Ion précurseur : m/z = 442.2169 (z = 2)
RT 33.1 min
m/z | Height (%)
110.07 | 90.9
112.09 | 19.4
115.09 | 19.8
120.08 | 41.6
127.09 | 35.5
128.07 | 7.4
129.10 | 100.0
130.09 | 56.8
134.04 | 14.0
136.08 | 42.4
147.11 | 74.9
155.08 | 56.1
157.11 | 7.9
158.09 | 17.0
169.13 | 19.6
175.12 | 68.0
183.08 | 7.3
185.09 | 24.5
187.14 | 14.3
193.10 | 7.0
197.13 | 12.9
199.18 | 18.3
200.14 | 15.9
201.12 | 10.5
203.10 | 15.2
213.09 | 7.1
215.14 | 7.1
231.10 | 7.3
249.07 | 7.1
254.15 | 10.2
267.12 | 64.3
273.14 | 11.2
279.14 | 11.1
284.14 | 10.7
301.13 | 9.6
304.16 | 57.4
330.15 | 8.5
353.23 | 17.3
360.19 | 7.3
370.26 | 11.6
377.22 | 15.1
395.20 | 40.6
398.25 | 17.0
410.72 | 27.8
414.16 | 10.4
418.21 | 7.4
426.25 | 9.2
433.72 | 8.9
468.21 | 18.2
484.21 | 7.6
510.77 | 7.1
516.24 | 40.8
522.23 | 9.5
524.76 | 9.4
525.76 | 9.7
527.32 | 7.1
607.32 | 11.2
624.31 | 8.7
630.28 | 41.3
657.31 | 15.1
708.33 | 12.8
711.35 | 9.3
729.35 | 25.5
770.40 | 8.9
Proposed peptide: GPVNPDER, 98%
Measured neutral mass: 882.419 Da
Fragment ions: 175.12 y1 +R, 304.16 y2 +E, 516.24 y4 +PD, 630.28 y5 +N, 729.35 y6 +V, 155.08 b2 +GP, 254.15 b3 +V, 157.11 y1-H2O, 158.09 y1-NH3, 127.09 a2, 112.09 R-NH3 immonium

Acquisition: Protease: trypsin. The instrument was Orbitrap Exploris 480, and the fragmentation method was HCD.